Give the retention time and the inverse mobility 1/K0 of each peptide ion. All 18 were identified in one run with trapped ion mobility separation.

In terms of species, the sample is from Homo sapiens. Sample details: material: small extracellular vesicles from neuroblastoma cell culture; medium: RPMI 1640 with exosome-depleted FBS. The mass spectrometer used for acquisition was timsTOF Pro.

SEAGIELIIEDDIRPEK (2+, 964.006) RT 42.1 min; 1/K0 = 1.214
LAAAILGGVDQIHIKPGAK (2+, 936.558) RT 32.7 min; 1/K0 = 1.236
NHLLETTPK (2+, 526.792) RT 11.6 min; 1/K0 = 0.886
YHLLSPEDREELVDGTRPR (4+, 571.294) RT 24.1 min; 1/K0 = 0.854
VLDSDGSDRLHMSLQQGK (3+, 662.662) RT 21.4 min; 1/K0 = 0.905
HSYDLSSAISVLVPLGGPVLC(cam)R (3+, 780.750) RT 55.0 min; 1/K0 = 0.908
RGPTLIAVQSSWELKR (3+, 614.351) RT 29.6 min; 1/K0 = 0.908
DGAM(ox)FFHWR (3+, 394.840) RT 31.9 min; 1/K0 = 0.717
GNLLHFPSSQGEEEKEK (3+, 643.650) RT 20.0 min; 1/K0 = 0.897
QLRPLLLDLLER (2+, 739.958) RT 49.6 min; 1/K0 = 1.029
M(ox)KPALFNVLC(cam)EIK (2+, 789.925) RT 41.5 min; 1/K0 = 1.052
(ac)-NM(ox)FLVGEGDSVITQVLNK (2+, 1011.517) RT 54.9 min; 1/K0 = 1.182
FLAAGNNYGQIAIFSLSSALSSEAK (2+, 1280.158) RT 56.8 min; 1/K0 = 1.316
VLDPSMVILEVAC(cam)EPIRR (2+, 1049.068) RT 50.5 min; 1/K0 = 1.287
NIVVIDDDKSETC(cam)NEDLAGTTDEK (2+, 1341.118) RT 26.6 min; 1/K0 = 1.274
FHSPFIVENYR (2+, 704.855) RT 29.6 min; 1/K0 = 0.994
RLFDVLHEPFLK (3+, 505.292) RT 39.3 min; 1/K0 = 0.846
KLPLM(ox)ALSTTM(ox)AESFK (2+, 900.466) RT 31.5 min; 1/K0 = 1.119